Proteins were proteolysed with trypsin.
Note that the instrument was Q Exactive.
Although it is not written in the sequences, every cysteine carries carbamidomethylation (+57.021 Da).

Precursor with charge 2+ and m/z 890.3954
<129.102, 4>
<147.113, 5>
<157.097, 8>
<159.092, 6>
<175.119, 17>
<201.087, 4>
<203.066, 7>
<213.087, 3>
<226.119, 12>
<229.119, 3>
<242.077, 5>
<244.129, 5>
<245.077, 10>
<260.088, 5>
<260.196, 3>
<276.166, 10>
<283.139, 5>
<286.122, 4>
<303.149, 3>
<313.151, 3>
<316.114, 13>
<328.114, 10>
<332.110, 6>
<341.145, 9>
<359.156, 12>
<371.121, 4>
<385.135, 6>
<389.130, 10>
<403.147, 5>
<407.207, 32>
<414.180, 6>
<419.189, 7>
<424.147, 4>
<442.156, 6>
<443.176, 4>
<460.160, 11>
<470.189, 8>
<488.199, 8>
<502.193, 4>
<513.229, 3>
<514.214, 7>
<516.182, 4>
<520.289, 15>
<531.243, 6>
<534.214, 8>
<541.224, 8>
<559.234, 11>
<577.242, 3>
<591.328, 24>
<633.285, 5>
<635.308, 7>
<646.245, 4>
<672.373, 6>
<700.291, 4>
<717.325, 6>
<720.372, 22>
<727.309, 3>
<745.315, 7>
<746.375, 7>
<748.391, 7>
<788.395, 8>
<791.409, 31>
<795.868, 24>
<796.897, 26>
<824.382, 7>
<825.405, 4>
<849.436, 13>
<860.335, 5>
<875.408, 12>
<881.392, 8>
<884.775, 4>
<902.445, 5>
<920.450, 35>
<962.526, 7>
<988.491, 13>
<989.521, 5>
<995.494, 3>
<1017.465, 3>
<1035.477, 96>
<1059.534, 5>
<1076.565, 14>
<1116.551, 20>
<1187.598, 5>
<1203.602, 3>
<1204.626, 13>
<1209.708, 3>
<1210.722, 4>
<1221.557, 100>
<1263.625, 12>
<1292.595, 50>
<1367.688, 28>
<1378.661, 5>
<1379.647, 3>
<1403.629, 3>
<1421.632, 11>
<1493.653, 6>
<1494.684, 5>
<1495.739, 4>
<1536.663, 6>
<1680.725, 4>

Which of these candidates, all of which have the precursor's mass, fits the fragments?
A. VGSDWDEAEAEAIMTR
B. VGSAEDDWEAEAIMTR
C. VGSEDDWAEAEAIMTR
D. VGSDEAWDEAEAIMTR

The peptide is VGSDEAWDEAEAIMTR (D). Matching the b and y ions to the spectrum gives 15 for A, 15 for B, 15 for C and 21 for D.

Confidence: 0.99
Annotation: 129.102 -> a2; 157.097 -> b2; 159.092 -> imm. W; 175.119 -> y1; 201.087 -> internal EA; 203.066 -> internal SD; 226.119 -> b3-H2O; 242.077 -> internal GSD-H2O; 244.129 -> b3; 245.077 -> internal DE; 260.088 -> internal GSD; 276.166 -> y2; 316.114 -> internal DEA; 332.110 -> internal SDE; 341.145 -> b4-H2O; 359.156 -> b4; 389.130 -> internal GSDE; 403.147 -> internal SDEA; 407.207 -> y3; 470.189 -> b5-H2O; 488.199 -> b5; 502.193 -> internal DEAW; 520.289 -> y4; 531.243 -> a6; 541.224 -> b6-H2O; 559.234 -> b6; 591.328 -> y5; 717.325 -> a7; 720.372 -> y6; 727.309 -> b7-H2O; 745.315 -> b7; 791.409 -> y7; 860.335 -> b8; 881.392 -> p-H2O++; 902.445 -> y8-H2O; 920.450 -> y8; 1017.465 -> y9-H2O; 1035.477 -> y9; 1221.557 -> y10; 1292.595 -> y11; 1403.629 -> y12-H2O; 1421.632 -> y12; 1536.663 -> y13; 1680.725 -> y15